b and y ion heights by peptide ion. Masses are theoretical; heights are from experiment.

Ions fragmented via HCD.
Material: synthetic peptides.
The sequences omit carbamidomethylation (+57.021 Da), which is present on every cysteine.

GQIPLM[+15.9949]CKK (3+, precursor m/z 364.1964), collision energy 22
* Mz 147.113 height 2 label y1
* Mz 186.087 height 29 label b2
* Mz 299.171 height 2 label b3
* Mz 348.183 height 2 label y5^2+
* Mz 396.709 height 100 label y6^2+
* Mz 435.238 height 1 label y3
* Mz 453.251 height 44 label y7^2+
* Mz 582.274 height 3 label y4
* Mz 695.358 height 3 label y5
* Mz 792.411 height 4 label y6

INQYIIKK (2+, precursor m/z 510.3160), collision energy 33
* Mz 147.113 height 35 label y1
* Mz 228.134 height 43 label b2
* Mz 275.208 height 57 label y2
* Mz 356.193 height 27 label b3
* Mz 388.292 height 47 label y3
* Mz 396.753 height 5 label y6^2+
* Mz 453.774 height 44 label y7^2+
* Mz 501.376 height 34 label y4
* Mz 519.256 height 50 label b4
* Mz 632.340 height 15 label b5
* Mz 664.439 height 65 label y5
* Mz 745.424 height 1 label b6
* Mz 792.498 height 55 label y6
* Mz 906.541 height 100 label y7

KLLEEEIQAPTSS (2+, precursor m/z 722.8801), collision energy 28
* Mz 106.050 height 2 label y1
* Mz 193.082 height 17 label y2
* Mz 242.186 height 2 label b2
* Mz 294.130 height 7 label y3
* Mz 355.270 height 4 label b3
* Mz 391.182 height 100 label y4
* Mz 428.245 height 2 label b7^2+
* Mz 462.219 height 30 label y5
* Mz 484.313 height 4 label b4
* Mz 492.274 height 7 label b8^2+
* Mz 527.793 height 8 label b9^2+
* Mz 576.319 height 2 label b10^2+
* Mz 590.278 height 3 label y6
* Mz 613.356 height 6 label b5
* Mz 626.843 height 3 label b11^2+
* Mz 703.362 height 7 label y7
* Mz 742.398 height 15 label b6
* Mz 855.482 height 21 label b7
* Mz 983.541 height 34 label b8
* Mz 1054.578 height 97 label b9
* Mz 1203.574 height 2 label y11
* Mz 1252.678 height 6 label b11